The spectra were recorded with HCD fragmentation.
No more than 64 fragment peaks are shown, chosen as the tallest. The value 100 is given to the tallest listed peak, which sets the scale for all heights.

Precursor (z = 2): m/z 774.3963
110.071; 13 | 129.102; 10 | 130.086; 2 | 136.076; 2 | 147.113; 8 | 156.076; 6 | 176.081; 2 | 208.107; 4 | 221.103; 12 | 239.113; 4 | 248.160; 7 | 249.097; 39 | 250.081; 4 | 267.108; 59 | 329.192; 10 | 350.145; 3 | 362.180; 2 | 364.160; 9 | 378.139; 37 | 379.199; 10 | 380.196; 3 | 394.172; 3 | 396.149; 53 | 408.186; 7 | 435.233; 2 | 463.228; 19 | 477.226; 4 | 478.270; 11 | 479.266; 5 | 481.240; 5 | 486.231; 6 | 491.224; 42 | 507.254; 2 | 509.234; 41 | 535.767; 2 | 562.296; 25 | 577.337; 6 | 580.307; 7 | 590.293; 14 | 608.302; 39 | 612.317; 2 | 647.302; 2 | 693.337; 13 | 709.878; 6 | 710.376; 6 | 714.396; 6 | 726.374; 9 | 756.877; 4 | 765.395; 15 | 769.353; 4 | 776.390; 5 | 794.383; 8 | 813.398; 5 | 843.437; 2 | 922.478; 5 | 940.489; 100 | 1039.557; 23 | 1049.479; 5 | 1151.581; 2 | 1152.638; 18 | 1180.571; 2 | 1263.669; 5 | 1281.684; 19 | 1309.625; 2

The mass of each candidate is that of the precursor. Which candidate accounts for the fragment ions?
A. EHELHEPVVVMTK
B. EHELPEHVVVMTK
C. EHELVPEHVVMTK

C = EHELVPEHVVMTK. Matches (b and y ions) = 14 for A, 14 for B and 18 for C.

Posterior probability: 0.99
Peak annotations:
110.07  imm. H
129.10  y1-H2O
130.09  y1-NH3
147.11  y1
239.11  a2
248.16  y2
249.10  b2-H2O
267.11  b2
364.16  internal PEH
378.14  b3-H2O
379.20  y3
396.15  b3
463.23  internal VPEH
477.23  b8-H2O++
478.27  y4
481.24  a4
486.23  b8++
491.22  b4-H2O
509.23  b4
535.77  b9++
562.30  internal PEHVV
577.34  y5
580.31  a5
590.29  b5-H2O
608.30  b5
693.34  internal PEHVVM
709.88  y12++
710.38  y12++ iso1
714.40  y6
765.40  precursor-H2O++
843.44  y7
922.48  y8-H2O
940.49  y8
1039.56  y9
1151.58  b10-H2O
1152.64  y10
1263.67  y11-H2O
1281.68  y11